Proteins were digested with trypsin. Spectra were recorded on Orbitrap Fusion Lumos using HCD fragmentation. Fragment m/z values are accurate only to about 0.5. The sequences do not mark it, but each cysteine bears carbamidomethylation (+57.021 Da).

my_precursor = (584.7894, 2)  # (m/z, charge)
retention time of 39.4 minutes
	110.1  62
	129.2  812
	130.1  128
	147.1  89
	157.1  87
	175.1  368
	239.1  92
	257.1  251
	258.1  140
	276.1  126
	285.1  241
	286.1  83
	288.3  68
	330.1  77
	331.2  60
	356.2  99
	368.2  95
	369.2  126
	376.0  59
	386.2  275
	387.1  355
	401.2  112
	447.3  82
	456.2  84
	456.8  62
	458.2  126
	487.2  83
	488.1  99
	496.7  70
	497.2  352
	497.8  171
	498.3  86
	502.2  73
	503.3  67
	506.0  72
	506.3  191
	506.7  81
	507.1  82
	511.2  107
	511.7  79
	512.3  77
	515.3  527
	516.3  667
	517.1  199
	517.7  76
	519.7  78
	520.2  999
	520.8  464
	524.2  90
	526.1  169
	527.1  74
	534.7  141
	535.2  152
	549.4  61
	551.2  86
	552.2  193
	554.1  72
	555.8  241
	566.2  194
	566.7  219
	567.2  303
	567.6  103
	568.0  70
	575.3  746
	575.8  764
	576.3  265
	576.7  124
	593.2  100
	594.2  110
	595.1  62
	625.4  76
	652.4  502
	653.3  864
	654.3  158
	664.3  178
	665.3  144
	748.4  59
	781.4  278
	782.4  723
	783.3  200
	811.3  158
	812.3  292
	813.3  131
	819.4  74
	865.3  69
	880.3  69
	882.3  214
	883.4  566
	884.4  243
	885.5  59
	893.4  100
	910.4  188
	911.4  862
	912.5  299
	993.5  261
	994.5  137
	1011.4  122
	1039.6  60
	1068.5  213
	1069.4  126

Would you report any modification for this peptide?
Modifications to report: none.

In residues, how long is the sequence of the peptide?
Residues: 11.

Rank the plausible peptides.
EEAGAGPRPER 0.99

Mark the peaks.
175.1 = y1, 401.2 = y3, 356.2 = y6^2+, 782.4 = y7, 910.4 = y9, 1039.6 = y10, 520.2 = y10^2+, 330.1 = b3, 387.1 = b4, 458.2 = b5, 515.3 = b6, 865.3 = b9, 157.1 = y1-H2O, 893.4 = y9-NH3, 369.2 = b4-H2O, 497.2 = b6-H2O, 594.2 = b7-H2O, 575.8 = parent-H2O^2+, 783.3 = y7 isotope

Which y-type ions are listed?
y1, y3, y6, y7, y9 and y10.

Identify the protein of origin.
Zinc finger X-linked protein ZXDB (Zxdb, A2CE44), residues 153 to 163.

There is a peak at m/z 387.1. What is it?
m/z: 387.1 | Ion: b4 | Description: the first 4 residues (EEAG), charge 1+